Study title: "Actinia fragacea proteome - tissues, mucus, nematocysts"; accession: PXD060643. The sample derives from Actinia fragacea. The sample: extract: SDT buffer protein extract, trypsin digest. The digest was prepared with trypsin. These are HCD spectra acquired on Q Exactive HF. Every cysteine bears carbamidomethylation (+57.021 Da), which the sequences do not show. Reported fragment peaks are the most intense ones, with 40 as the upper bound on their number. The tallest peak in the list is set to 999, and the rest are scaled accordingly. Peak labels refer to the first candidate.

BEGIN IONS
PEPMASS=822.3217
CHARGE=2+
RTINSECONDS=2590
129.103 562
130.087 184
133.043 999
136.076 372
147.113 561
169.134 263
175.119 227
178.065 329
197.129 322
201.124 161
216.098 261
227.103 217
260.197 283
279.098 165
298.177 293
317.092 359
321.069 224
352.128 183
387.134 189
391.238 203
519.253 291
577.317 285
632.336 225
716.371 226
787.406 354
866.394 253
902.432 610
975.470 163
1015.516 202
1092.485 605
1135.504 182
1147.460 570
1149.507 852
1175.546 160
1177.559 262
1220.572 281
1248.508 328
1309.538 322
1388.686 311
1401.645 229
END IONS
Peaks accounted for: 147.113 is y1, 260.197 is y2, 391.238 is y3, 577.317 is y4, 866.394 is y6, 1092.485 is y8, 1149.507 is y9, 1309.538 is y10, 129.103 is y1-H2O, 130.087 is y1-NH3, 317.092 is b3-H2O, 387.134 is PEC internal, 133.043 is immonium C(cam)
Peptide call: SSCCGPECEWMIK - 99%
Modified residues: only the fixed ones | Theoretical neutral mass: 1642.6248 Da | Error: +2.5 ppm | Bond coverage: 8 of 12 | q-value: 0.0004 | Protein match: Uncharacterized protein LOC116304236 (LOC116304236, A0A6P8ISD3) | Position in protein: 79-91 | Precursor neutral mass: 1642.629 Da